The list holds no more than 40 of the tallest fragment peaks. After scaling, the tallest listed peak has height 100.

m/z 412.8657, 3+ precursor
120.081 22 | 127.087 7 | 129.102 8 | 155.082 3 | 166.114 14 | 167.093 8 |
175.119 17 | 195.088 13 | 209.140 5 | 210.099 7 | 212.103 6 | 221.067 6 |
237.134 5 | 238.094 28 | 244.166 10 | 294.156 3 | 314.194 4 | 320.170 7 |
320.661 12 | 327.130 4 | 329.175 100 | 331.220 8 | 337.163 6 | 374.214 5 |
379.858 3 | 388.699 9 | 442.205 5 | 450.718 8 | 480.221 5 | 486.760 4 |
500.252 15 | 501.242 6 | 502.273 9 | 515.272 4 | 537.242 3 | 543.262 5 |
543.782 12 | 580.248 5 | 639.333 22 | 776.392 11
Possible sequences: {"(carb)-GHVQDPNDRR": "near certain"}
Mods: carbamylation on the N-terminus; Molecular formula: C48H77N21O18; Monoisotopic mass: 1235.5755 Da; Mass error: -0.2 ppm; Intensity explained: 66%; Cleavages seen: 5 of 9; Protein match: N-alpha-acetyltransferase 25, NatB auxiliary subunit (NAA25, Q14CX7); Measured neutral mass: 1235.575 Da; Residues whose order the peaks leave open: G1-H2, Q4-D5, P6-D8
Peaks accounted for:
y(2) 2+	166.11
y(1)	175.12
internal-HV-CO	209.14
a(2)	210.10
internal-PN	212.10
internal-HV	237.13
b(2)	238.09
y(2)-NH3	314.19
y(5)-H2O 2+	320.17
y(5)-NH3 2+	320.66
internal-DPN	327.13
y(5) 2+	329.18
y(2)	331.22
b(3)	337.16
y(7)-NH3 2+	442.21
y(7) 2+	450.72
internal-HVQD	480.22
y(8) 2+	500.25
y(4)-NH3	543.26
b(5)	580.25
y(5)-H2O	639.33

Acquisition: The sample was sourced from Homo sapiens. Conditions of this sample: clinical group: histologically normal; time: adult; material: monocytes; extract: basic reversed-phase peptide fractionation; method: basic reversed-phase fractionation, LTQ Orbitrap Elite; fraction: 16. The proteins were cleaved with trypsin. The experiment used HCD for fragmentation.